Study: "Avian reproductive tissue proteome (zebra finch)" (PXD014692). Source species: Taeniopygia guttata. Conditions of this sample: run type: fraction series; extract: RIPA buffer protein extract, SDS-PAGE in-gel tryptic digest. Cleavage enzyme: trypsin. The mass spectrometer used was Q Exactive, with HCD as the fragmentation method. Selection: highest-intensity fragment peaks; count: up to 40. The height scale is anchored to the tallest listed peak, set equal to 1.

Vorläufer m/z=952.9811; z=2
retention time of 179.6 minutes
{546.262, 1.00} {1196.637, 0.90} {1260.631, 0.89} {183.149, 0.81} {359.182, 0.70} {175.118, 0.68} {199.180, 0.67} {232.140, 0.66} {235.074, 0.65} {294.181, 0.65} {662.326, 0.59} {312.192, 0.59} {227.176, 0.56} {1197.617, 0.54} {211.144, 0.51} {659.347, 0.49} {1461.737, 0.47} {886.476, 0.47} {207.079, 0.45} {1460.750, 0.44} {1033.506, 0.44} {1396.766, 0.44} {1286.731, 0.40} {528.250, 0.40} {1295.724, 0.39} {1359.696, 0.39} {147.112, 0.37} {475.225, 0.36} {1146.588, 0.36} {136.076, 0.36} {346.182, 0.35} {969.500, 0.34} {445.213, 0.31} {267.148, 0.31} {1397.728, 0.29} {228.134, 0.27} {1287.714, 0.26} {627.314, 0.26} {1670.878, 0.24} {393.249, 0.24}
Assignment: M[+15.9949]SPITVNLM[+15.9949]NLLAENGR (low); M[+15.9949]SPLTVNLM[+15.9949]NLLAENGR (low)
Mass alone cannot separate the I and L versions.
Observed mass: 1903.948 Da
Fragment matches for the leading candidate:
{546.262, 1.00}[b5] {1196.637, 0.90}[y11-CH4SO] {1260.631, 0.89}[y11] {183.149, 0.81}[PI-CO internal] {359.182, 0.70}[n/a] {175.118, 0.68}[y1] {199.180, 0.67}[LL-CO internal] {232.140, 0.66}[y2] {235.074, 0.65}[b2] {294.181, 0.65}[PIT-H2O internal] {662.326, 0.59}[n/a] {312.192, 0.59}[PIT internal] {227.176, 0.56}[LL internal] {1197.617, 0.54}[n/a] {211.144, 0.51}[PI internal] {659.347, 0.49}[y6] {1461.737, 0.47}[n/a] {886.476, 0.47}[y8] {207.079, 0.45}[a2] {1460.750, 0.44}[y13] {1033.506, 0.44}[y9] {1396.766, 0.44}[n/a] {1286.731, 0.40}[n/a] {528.250, 0.40}[b5-H2O] {1295.724, 0.39}[n/a] {1359.696, 0.39}[b12] {147.112, 0.37}[n/a] {475.225, 0.36}[y4] {1146.588, 0.36}[y10] {136.076, 0.36}[n/a] {346.182, 0.35}[y3] {969.500, 0.34}[n/a] {445.213, 0.31}[b4] {267.148, 0.31}[n/a] {1397.728, 0.29}[n/a] {228.134, 0.27}[NL internal] {1287.714, 0.26}[n/a] {627.314, 0.26}[b6-H2O] {1670.878, 0.24}[y15] {393.249, 0.24}[n/a]